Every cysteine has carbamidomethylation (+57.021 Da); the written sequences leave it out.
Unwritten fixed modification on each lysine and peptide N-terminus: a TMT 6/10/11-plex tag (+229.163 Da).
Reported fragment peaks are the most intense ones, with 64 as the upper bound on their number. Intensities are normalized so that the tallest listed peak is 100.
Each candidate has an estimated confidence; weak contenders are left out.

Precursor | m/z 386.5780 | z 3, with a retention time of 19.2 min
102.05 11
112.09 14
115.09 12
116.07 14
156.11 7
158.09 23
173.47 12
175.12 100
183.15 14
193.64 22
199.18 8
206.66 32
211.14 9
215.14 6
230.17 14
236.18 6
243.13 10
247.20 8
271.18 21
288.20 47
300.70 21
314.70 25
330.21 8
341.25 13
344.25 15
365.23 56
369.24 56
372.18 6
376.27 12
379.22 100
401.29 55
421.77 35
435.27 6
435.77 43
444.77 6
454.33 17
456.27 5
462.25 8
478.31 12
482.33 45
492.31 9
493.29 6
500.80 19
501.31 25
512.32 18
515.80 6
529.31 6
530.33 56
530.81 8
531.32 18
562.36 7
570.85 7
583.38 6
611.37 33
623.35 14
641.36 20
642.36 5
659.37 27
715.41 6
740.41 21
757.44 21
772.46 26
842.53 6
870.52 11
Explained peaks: 175.12 y1; 288.20 y2; 401.29 y3; 530.33 y4; 659.37 y5; 772.46 y6; 193.64 b1^2+; 314.70 b3^2+; 757.44 b4; 379.22 b4^2+; 870.52 b5; 435.77 b5^2+; 492.31 b6^2+; 158.09 y1-NH3; 271.18 y2-NH3; 512.32 y4-H2O; 641.36 y5-H2O; 482.33 b2-NH3; 611.37 b3-NH3; 740.41 b4-NH3; 842.53 a5; 215.14 internal LE-CO; 243.13 internal LE; 372.18 internal LEE; 102.05 E immonium; 112.09 R-NH3 immonium; 230.17 tag ion
Ranked matches:
1. RLEELLR: 50%
2. RLEEILR: 50%
I/L variants: identical fragment masses.
Observed mass: 1156.712 Da

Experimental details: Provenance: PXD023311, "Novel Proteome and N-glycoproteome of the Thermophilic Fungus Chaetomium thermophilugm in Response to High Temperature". The biological material was derived from Thermochaetoides thermophila. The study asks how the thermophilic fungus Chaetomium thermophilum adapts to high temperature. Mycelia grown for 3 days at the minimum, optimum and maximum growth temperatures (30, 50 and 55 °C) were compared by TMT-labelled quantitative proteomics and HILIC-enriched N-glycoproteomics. Sample details: strain: CGMCC 3.17990; material: mycelium; medium: CCM medium; time: 3 days growth; temperature: 30, 50 and 55 °C mixed in one TMT set; fraction: 15. Proteolysis: trypsin. Fragment spectra were generated by HCD and measured on Q Exactive Plus.